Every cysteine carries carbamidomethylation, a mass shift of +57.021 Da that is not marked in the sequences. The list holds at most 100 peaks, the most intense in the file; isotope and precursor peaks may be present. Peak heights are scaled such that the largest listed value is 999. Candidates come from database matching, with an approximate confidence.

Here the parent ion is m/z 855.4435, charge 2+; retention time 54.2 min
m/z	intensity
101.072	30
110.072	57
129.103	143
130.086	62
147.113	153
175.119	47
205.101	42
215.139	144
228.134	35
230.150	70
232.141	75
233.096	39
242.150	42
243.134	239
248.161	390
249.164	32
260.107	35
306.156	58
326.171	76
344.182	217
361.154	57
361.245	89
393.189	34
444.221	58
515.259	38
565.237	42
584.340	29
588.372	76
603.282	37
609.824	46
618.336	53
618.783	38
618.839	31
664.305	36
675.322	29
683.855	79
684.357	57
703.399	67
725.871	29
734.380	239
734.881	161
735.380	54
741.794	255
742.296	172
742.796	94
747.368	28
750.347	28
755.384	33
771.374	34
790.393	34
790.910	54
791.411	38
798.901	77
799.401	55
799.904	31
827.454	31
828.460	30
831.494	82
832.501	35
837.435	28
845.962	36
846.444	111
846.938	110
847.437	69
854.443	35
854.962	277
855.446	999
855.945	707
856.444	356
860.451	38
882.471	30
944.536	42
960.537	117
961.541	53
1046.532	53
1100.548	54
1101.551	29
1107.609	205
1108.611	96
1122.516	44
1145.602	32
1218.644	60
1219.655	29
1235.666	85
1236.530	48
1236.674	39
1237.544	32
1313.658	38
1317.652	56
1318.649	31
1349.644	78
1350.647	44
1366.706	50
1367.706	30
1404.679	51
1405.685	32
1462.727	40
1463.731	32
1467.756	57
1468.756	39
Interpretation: IETMQFEKDNLITK (confidence 99%)
Calculated mass: 1708.8706 Da
Precursor mass error: +1.1 ppm
Intensity explained: 75%
From protein: A-kinase anchor protein 9 (AKAP9, Q99996)
Location: 678-691
Order not shown by the fragments: none
Peak labels: 101.072 [imm(Q)] | 129.103 [y1-H2O] | 130.086 [y1-NH3] | 147.113 [y1] | 205.101 [int TM-CO] | 215.139 [a2] | 228.134 [int NL] | 230.150 [y2-H2O] | 233.096 [int TM] | 243.134 [b2] | 248.161 [y2] | 249.164 [y2 iso1] | 260.107 [int MQ] | 326.171 [b3-H2O] | 344.182 [b3] | 361.154 [int TMQ] | 361.245 [y3] | 588.372 [y5] | 603.282 [b5] | 609.824 [y10-NH3^2+] | 618.336 [y10^2+] | 618.783 [b10^2+] | 618.839 [y10^2+ iso1] | 675.322 [b11^2+] | 683.855 [y11^2+] | 684.357 [y11^2+ iso1] | 703.399 [y6] | 725.871 [y12-NH3^2+] | 734.380 [y12^2+] | 734.881 [y12^2+ iso1] | 735.380 [y12^2+ iso2] | 750.347 [b6] | 790.393 [y13-NH3^2+] | 798.901 [y13^2+] | 799.401 [y13^2+ iso1] | 799.904 [y13^2+ iso2] | 831.494 [y7] | 832.501 [y7 iso1] | 846.444 [precursor-H2O^2+] | 846.938 [precursor-H2O^2+ iso1] | 847.437 [precursor-H2O^2+ iso2] | 855.446 [precursor^2+] | 855.945 [precursor^2+ iso1] | 856.444 [precursor^2+ iso2] | 960.537 [y8] | 961.541 [y8 iso1] | 1107.609 [y9] | 1108.611 [y9 iso1] | 1122.516 [b9] | 1218.644 [y10-NH3] | 1219.655 [y10-NH3 iso1] | 1235.666 [y10] | 1236.674 [y10 iso1] | 1349.644 [b11] | 1350.647 [b11 iso1] | 1366.706 [y11] | 1367.706 [y11 iso1] | 1462.727 [b12] | 1463.731 [b12 iso1] | 1467.756 [y12] | 1468.756 [y12 iso1]

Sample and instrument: Derived from Homo sapiens. Sample details: material: bladder tissue; method: LC-MS/MS, Q Exactive HF. Proteins were subjected to digestion with trypsin. MS2 fragmentation method: HCD.